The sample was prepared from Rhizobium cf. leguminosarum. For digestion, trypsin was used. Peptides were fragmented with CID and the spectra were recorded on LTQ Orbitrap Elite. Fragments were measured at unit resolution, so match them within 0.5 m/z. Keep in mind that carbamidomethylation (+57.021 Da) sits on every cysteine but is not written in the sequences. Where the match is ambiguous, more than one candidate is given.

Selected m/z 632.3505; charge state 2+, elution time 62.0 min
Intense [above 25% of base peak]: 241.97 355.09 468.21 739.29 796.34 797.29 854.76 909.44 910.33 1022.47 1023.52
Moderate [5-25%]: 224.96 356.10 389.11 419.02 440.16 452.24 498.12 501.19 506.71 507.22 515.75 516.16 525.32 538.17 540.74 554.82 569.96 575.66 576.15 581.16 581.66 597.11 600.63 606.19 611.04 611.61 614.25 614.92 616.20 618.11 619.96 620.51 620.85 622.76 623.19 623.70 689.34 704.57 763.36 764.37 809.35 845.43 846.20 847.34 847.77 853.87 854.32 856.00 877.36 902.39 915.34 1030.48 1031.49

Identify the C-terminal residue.
K = lysine.

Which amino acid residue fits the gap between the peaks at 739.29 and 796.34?
Gap: 57.05 | Match: glycine (G) | Residue mass: 57.02

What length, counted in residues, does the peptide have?
12 amino acid residues.

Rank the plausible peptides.
LQILGGTEFASK
Probability: 99%

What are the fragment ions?
452.24 y4, 581.16 y5, 739.29 y7, 796.34 y8, 909.44 y9, 1022.47 y10, 241.97 b2, 355.09 b3, 468.21 b4, 525.32 b5, 1030.48 b10, 224.96 b2-NH3, 507.22 b5-H2O, 440.16 a4, 623.19 prec-H2O++, 356.10 b3 isotope, 797.29 y8 isotope, 910.33 y9 isotope, 1023.52 y10 isotope, 1031.49 b10 isotope

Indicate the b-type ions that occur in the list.
b2, b3, b4, b5 and b10.

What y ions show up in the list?
y4, y5, y7, y8, y9 and y10.

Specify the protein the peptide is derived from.
ABC transporter substrate-binding protein (A4U53_17230, A0A179BWU3, Rhizobium leguminosarum), residues 134 to 145; number of other genes with the same peptide: 17.